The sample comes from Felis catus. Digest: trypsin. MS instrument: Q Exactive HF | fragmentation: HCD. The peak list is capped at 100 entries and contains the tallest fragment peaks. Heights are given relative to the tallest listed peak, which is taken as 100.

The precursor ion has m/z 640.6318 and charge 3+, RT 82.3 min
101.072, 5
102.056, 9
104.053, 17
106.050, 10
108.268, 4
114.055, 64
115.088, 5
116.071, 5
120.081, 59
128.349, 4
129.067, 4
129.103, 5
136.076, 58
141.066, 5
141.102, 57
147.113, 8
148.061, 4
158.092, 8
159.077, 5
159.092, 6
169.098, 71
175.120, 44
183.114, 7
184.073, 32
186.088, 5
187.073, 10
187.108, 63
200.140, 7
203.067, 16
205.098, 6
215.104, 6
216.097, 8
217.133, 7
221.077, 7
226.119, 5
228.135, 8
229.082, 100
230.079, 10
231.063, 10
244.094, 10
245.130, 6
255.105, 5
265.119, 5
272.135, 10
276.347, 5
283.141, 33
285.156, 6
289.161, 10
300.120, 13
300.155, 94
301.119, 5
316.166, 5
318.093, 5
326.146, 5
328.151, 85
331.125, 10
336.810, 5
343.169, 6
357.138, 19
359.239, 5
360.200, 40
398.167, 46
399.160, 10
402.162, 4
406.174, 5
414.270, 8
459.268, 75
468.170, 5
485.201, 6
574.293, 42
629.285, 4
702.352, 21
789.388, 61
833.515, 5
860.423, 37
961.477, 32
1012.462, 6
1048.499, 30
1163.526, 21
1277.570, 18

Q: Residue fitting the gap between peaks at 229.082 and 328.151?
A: Gap 99.069: valine (V), residue mass 99.068.

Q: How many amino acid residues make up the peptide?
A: Residues: 18.

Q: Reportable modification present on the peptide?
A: Yes. The peptide carries the following: acetylation on the N-terminus.

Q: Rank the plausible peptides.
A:
  [+42.0106]-ADVFPANDSTASQDVANR 99%

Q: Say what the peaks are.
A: 175.120 is y1; 289.161 is y2; 360.200 is y3; 459.268 is y4; 574.293 is y5; 702.352 is y6; 789.388 is y7; 860.423 is y8; 961.477 is y9; 1048.499 is y10; 1163.526 is y11; 1277.570 is y12; 114.055 is b1; 229.082 is b2; 328.151 is b3; 158.092 is y1-NH3; 272.135 is y2-NH3; 343.169 is y3-NH3; 300.155 is a3; 141.066 is int AS-H2O; 141.102 is int PA-CO; 159.077 is int AS; 169.098 is int PA; 186.088 is int AN; 187.108 is int DV-CO; 203.067 is int DS; 215.104 is int DV; 216.097 is int SQ; 217.133 is int FP-CO; 230.079 is int ND; 244.094 is int QD; 245.130 is int FP; 283.141 is int PAN; 285.156 is int VAN; 316.166 is int FPA; 331.125 is int SQD; 398.167 is int PAND; 402.162 is int ASQD; 485.201 is int PANDS; 101.072 is immonium Q; 120.081 is immonium F

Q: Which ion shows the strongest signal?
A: You are looking at b2 at m/z 229.082, which corresponds to the first 2 residues (AD), charge 1+.

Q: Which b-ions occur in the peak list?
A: b1, b2 and b3.